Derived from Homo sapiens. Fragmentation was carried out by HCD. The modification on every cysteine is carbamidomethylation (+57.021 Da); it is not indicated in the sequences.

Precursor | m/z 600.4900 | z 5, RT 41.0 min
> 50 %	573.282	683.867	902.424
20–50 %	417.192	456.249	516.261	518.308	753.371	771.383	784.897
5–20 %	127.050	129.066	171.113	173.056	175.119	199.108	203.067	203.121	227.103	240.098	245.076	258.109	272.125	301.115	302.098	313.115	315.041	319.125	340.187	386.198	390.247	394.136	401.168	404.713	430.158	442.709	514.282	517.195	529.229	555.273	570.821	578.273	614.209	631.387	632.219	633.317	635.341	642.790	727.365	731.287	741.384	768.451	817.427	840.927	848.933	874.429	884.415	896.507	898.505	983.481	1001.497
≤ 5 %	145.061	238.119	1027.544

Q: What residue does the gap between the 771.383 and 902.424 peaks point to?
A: The match is methionine (M): gap 131.041, residue mass 131.040.

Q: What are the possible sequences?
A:
- RMEVGPTMVGDEQSDPELMQHLGASKR: firm

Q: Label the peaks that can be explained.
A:
ion	m/z
y12++	683.87
b5+	573.28
b8+	902.42
b7-H2O+	753.37
b4+	516.26
b7+	771.38
y5+	518.31
y14++	784.90
y12+++	456.25
b3+	417.19
int EQ-H2O	240.10
b8-H2O++	442.71
int GD	173.06
int PE	227.10
y10++	570.82
y6+	631.39
int GDE	302.10
y13++	741.38
int GA	129.07
y1+	175.12
b12-H2O++	642.79
int EQ	258.11
int VGD	272.13
int GDEQ	430.16
int DE	245.08
y7+	768.45
y11++	635.34
y9++	514.28
int VGDE	401.17
int PEL	340.19
b9+	1001.50
b8-H2O+	884.42
b11-H2O++	578.27
int SD	203.07
y15++	848.93
int PT	199.11
b9-H2O+	983.48
b5-H2O+	555.27
y8+	896.51
y3+	390.25
int LG	171.11
a8+	874.43
b7++	386.20
int GD-CO	145.06
y9+	1027.54